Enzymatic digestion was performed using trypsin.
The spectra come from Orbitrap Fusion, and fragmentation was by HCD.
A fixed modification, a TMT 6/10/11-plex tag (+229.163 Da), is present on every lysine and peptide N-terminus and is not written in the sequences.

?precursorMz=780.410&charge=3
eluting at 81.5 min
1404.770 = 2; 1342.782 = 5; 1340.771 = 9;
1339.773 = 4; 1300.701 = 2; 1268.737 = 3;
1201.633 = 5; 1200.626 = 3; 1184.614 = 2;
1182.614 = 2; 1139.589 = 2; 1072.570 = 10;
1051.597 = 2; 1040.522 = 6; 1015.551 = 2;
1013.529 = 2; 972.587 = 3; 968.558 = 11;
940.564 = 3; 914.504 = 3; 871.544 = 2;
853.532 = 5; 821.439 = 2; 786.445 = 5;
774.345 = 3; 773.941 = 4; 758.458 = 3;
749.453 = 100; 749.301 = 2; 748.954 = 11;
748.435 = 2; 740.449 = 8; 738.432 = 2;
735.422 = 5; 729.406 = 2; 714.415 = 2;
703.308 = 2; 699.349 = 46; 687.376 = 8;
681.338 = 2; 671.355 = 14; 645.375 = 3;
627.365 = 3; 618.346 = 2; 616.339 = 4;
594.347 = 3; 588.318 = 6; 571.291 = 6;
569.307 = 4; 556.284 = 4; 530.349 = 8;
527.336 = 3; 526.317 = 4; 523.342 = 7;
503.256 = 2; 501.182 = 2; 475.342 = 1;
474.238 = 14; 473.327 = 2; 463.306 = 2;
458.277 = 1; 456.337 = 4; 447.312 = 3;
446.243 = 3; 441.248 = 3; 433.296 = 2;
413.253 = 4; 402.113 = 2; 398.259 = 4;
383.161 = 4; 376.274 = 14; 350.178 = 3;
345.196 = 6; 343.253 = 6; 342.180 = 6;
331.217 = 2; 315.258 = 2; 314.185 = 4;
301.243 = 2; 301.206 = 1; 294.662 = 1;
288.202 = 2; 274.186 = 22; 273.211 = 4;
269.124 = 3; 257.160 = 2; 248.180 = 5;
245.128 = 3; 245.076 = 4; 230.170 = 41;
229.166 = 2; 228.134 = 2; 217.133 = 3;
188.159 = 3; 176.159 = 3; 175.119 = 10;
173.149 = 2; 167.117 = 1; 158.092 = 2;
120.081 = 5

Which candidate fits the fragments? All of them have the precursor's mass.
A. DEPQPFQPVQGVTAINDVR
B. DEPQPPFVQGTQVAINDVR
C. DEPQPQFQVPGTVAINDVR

B, sequence DEPQPPFVQGTQVAINDVR. b and y ions matched: 10 for A, 16 for B and 10 for C.

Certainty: 99%
Peak labels: 175.119 = y1, 274.186 = y2, 503.256 = y4, 616.339 = y5, 687.376 = y6, 786.445 = y7, 914.504 = y8, 1015.551 = y9, 1072.570 = y10, 1200.626 = y11, 345.196 = b1, 474.238 = b2, 571.291 = b3, 699.349 = b4, 1040.522 = b7, 1139.589 = b8, 158.092 = y1-NH3, 257.160 = y2-NH3, 1182.614 = y11-H2O, 681.338 = b4-H2O, 446.243 = a2, 671.355 = a4, 342.180 = internal PPF, 441.248 = internal PPFV, 569.307 = internal PPFVQ, 120.081 = imm F, 230.170 = intact tag, 1201.633 = y11 M+1